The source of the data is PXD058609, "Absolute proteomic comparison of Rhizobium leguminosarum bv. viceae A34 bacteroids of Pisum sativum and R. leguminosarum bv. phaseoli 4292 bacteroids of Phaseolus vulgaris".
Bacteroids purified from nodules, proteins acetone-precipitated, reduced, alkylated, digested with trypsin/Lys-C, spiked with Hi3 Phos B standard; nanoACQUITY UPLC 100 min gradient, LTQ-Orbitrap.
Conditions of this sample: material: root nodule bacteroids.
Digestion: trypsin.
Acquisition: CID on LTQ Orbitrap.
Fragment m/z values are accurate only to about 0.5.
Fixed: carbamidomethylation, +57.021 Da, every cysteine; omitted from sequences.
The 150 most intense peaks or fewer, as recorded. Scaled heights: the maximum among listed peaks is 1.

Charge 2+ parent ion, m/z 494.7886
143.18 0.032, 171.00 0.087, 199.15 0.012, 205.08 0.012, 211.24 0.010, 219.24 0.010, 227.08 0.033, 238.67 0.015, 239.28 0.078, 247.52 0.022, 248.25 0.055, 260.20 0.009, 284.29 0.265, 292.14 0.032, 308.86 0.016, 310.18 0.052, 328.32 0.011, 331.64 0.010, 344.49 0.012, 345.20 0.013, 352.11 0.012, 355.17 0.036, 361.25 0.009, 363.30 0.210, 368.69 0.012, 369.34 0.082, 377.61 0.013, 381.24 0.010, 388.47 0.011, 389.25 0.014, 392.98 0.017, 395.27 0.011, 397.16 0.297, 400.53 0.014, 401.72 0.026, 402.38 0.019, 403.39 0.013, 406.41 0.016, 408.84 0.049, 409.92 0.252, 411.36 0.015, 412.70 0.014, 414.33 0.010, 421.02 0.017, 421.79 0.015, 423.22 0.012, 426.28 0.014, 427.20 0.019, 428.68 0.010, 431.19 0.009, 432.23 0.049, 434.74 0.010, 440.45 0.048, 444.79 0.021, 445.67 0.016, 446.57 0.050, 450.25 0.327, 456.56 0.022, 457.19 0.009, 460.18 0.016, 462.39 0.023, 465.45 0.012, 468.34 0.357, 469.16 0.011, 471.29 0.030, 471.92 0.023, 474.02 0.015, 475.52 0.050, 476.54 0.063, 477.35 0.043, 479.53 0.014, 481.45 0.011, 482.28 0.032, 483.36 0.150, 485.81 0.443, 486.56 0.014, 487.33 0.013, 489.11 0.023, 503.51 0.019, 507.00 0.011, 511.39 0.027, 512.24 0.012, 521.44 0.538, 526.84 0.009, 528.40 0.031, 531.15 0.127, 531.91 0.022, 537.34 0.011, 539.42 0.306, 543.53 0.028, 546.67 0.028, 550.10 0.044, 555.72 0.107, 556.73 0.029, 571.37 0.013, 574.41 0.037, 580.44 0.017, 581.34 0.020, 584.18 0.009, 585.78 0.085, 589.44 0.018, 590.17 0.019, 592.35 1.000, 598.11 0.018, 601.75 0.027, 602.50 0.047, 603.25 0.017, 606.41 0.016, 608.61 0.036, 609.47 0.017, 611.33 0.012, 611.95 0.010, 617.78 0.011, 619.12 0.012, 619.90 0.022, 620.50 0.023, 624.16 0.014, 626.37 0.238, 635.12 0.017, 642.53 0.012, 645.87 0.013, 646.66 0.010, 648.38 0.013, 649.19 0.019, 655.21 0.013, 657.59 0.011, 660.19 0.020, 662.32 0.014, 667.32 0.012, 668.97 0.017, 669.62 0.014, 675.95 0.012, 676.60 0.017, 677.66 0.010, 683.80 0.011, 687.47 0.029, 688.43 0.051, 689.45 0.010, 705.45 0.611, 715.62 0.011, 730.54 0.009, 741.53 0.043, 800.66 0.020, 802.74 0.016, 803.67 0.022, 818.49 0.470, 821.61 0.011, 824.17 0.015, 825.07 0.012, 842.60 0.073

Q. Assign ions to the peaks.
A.
- a2, 143.18
- b2, 171.00
- y2, 248.25
- b3, 284.29
- y3, 363.30
- a4, 369.34
- b4, 397.16
- y8^2, 409.92
- y4-H2O, 432.23
- y4, 450.25
- b5, 468.34
- b5 iso1, 469.16
- p-H2O^2, 485.81
- a6, 511.39
- y5 or b6-H2O, 521.44
- b6, 539.42
- y6-H2O, 574.41
- y6, 592.35
- b7, 626.37
- y7-H2O, 687.47
- y7-NH3, 688.43
- y7-NH3 iso1, 689.45
- y7, 705.45
- b8, 741.53
- y8, 818.49
- b9, 842.60

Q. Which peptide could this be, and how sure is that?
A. GILIAASDTK [very strong]

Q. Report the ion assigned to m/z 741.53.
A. m/z 741.53 is identified as b8, representing the first 8 residues (GILIAASD), charge 1+.